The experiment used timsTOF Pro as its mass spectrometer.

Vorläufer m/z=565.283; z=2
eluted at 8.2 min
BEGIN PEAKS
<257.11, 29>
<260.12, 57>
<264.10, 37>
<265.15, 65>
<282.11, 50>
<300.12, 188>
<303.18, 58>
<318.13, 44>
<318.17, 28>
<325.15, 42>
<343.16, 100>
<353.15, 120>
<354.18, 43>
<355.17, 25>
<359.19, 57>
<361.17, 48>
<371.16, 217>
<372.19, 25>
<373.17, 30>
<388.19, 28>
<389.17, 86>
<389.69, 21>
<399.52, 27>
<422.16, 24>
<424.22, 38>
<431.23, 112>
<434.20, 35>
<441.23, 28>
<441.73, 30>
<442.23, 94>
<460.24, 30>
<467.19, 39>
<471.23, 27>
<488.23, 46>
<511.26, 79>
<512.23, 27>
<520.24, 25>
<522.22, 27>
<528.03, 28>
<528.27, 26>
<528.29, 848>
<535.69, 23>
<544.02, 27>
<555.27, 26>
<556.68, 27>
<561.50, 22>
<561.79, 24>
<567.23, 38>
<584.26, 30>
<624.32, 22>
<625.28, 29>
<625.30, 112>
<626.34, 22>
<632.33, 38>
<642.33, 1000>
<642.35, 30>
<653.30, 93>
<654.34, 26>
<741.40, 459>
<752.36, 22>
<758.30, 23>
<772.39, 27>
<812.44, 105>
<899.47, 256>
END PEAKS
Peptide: ETSAVNPQQR, high
Modifications: none
Monoisotopic mass: 1128.5523 Da
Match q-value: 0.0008
Organism: Cicer arietinum
Measured neutral mass: 1128.551 Da
Residues the ladder does not order: E1-T2, Q9-R10
Peak annotations:
- y5, 642.33
- y4, 528.29
- y6, 741.40
- y8, 899.47
- b4-H2O, 371.16
- b3-H2O, 300.12
- y3, 431.23
- y5-NH3, 625.30
- y7, 812.44
- b4, 389.17
- y4-NH3, 511.26
- y2, 303.18
- internal TSA, 260.12
- internal TSAV, 359.19
- a4, 361.17
- b5, 488.23
- b3, 318.13
- internal PQQ, 354.18
- a5, 460.24
- y8-NH3^2+, 441.73
- b6-H2O, 584.26
- y8-H2O^2+, 441.23
- internal SAVN, 372.19